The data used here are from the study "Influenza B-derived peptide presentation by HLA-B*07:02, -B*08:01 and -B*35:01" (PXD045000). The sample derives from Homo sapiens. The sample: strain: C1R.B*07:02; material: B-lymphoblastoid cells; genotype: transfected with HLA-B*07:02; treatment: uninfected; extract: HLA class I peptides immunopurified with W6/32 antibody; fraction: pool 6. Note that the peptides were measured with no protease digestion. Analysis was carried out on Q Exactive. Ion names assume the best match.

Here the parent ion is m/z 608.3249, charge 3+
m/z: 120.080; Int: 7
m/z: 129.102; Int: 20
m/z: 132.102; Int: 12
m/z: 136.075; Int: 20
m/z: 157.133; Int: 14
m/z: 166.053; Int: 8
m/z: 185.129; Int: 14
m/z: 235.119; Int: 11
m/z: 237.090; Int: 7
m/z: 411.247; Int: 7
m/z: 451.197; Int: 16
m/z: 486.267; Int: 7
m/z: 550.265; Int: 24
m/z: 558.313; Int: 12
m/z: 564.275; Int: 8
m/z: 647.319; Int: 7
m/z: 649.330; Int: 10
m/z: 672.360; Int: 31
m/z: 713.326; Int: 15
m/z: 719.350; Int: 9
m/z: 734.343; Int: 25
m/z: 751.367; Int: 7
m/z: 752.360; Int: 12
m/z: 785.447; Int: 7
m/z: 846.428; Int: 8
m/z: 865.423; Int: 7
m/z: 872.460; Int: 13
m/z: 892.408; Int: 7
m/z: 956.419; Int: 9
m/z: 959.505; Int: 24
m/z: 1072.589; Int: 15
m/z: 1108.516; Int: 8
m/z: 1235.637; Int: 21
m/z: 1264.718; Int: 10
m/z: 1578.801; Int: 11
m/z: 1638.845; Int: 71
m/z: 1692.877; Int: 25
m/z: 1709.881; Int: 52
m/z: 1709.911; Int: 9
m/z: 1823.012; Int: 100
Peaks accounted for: 411.247 y3+; 558.313 y4+; 672.360 y5+; 785.447 y6+; 959.505 y8+; 1072.589 y9+; 1235.637 y10+; 1638.845 y14+; 1709.881 y15+; 185.129 b2+; 1692.877 y15-NH3+; 846.428 y15-H2O++; 734.343 b7-NH3+; 157.133 a2+; 120.080 Imm-F; 136.075 Imm-Y
Peptide: IASGMKYLSSLNFVHR
Estimated probability: 99%
Other candidates: nothing close
Modifications: none
Formula: C82H131N23O22S
Calculated mass: 1821.9560 Da
Mass error: -1.7 ppm
Intensity explained: 50%
Cleavages seen: 9 of 15
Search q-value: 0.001
Taxon: Homo sapiens
Residues whose order the peaks leave open: S3-K6, V14-R16